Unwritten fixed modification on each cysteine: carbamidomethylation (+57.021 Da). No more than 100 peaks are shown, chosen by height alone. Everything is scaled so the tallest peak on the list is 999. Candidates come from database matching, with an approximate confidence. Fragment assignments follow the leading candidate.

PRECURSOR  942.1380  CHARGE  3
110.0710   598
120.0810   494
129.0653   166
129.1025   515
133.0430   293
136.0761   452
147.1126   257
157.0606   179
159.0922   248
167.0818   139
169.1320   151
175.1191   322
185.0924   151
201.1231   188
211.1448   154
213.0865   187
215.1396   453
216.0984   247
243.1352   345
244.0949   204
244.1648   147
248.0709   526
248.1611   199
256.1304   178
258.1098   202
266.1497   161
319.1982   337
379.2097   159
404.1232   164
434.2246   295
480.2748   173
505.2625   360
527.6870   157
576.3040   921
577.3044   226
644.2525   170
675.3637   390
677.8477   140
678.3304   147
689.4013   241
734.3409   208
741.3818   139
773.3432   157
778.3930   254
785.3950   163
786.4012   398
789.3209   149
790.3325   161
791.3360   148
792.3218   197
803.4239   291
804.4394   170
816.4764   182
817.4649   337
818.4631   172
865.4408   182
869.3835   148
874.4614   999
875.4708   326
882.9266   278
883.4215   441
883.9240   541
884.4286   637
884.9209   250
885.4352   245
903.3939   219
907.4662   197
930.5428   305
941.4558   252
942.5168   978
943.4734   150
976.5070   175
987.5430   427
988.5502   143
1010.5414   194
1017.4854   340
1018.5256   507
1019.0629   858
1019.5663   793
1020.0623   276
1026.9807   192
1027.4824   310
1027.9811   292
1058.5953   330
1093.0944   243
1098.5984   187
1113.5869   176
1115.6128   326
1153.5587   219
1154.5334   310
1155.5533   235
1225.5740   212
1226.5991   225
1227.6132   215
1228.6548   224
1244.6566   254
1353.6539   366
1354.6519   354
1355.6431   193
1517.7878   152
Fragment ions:
immonium H	110.0710
y1-18	129.1025
immonium C(cam)	133.0430
y1	147.1126
a2	215.1396
b2	243.1352
y2	248.1611
int AAN(+0.98)	258.1098
y3	319.1982
int HLQ	379.2097
y4	434.2246
y5	505.2625
b5	576.3040
b5 iso1	577.3044
y7	675.3637
y13-18^2+	677.8477
y13-17^2+	678.3304
b6	689.4013
y8-17	786.4012
y8	803.4239
b7	817.4649
b7 iso1	818.4631
y9	874.4614
y9 iso1	875.4708
y16^2+	883.9240
y16^2+ iso1	884.4286
b8	930.5428
y10	987.5430
y10 iso1	988.5502
b9	1058.5953
y11-17	1098.5984
y11	1115.6128
y12	1244.6566
What it could be:
#1 LEPVHLQLQCM(+15.99)SQEQLAQVAAN(+0.98)ATK 0.99
PTMs: oxidation on M11 and deamidation on N22
Chemical formula: C119H198N34O41S2
Calculated monoisotopic mass: 2823.3895 Da
Explained intensity: 40%
Bonds covered: 17 of 24
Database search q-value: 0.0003
Protein: N-acetylmuramoyl-L-alanine amidase (PGLYRP2, Q96PD5)
Residues: 346-370
Taxon: Homo sapiens
Residues the ladder does not order: L1-E2, P3-H5, C10-Q13, V19-A20

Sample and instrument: Organism: Homo sapiens. Sample details: material: urine; method: Orbitrap Exploris 480, FAIMS 3 compensation voltages, 180 min gradient. The digest was prepared with trypsin. MS/MS fragmentation: HCD.